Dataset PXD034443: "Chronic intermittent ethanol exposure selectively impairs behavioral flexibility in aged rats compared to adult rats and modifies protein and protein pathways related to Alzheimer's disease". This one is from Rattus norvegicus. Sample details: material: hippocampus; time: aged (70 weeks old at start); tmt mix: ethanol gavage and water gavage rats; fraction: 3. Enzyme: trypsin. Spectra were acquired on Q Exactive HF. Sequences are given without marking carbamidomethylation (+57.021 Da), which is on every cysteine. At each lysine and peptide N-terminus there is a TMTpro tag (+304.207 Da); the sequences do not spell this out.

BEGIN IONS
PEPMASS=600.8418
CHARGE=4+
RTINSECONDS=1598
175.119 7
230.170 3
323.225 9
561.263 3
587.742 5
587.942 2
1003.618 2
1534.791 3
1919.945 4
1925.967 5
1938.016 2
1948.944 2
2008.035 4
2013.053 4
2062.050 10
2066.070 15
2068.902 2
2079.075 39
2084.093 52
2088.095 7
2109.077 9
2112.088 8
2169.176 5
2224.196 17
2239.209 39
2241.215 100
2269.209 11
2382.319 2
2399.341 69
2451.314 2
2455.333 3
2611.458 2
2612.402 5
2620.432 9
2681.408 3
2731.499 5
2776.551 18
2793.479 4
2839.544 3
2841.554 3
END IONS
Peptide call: EKHFQKEEQER (90%)
Formula: C87[13C]21H173N23[15N]6O31 | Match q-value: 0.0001 | Measured neutral mass: 2399.338 Da
Annotated peaks: y1 = 175.12 | y4 = 561.26 | y9 = 1534.79 | b3 = 1003.62